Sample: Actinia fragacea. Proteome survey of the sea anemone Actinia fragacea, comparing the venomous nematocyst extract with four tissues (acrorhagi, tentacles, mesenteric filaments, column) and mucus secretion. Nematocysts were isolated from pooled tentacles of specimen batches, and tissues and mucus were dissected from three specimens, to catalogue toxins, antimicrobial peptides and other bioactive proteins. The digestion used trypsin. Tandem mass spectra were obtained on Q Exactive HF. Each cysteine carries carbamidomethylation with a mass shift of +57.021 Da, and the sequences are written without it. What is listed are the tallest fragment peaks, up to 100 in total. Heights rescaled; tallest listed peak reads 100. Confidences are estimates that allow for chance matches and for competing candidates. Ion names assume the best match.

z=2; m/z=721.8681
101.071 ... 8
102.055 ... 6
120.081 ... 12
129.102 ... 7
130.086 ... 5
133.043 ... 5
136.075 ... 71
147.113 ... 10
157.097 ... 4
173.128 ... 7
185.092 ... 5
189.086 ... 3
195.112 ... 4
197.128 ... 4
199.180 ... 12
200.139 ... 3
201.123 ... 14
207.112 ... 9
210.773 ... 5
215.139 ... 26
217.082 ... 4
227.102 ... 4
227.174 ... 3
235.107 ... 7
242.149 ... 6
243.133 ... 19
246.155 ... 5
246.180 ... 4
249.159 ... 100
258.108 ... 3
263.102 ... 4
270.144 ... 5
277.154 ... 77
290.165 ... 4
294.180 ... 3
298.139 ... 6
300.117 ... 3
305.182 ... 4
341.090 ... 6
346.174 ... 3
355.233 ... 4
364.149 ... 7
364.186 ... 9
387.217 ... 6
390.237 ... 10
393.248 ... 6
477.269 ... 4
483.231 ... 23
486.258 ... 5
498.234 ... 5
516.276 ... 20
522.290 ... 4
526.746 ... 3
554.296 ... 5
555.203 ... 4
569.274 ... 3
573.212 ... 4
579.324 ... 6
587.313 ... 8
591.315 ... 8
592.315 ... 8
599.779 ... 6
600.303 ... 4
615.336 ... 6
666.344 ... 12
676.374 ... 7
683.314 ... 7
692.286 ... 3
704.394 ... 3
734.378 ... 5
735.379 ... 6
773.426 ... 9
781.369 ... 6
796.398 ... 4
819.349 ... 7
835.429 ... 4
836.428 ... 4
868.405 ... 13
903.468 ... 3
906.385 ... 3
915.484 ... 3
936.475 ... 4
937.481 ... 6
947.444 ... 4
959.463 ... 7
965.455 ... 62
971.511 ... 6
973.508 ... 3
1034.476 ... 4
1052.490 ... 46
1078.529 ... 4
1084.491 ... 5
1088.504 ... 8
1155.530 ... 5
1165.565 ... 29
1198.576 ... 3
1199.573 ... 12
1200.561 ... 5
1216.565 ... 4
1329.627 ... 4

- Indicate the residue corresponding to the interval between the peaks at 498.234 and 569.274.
  For a gap of 71.040, the match is alanine (A), with residue mass 71.037.

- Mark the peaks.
  101.071 is immonium Q; 102.055 is immonium E; 129.102 is y1-H2O; 130.086 is y1-NH3; 136.075 is immonium Y; 147.113 is y1; 199.180 is a2; 227.174 is b2; 355.233 is b3; 498.234 is y4; 569.274 is y5; 599.779 is y10-H2O++; 683.314 is y6; 796.398 is y7; 959.463 is y8; 1088.504 is y9; 1216.565 is y10

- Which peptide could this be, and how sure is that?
  ILQEYINAGYMK
Estimated probability: 0.98
Probably mixed in: LYLSPSDGSEFVK, 2+, precursor 721.36. Ions: 246.180 is y2; 277.154 is b2; 390.237 is b3; 393.248 is y3; 477.269 is b4; 522.290 is y4; 666.344 is y6; 781.369 is y7; 868.405 is y8; 965.455 is y9; 1052.490 is y10; 1165.565 is y11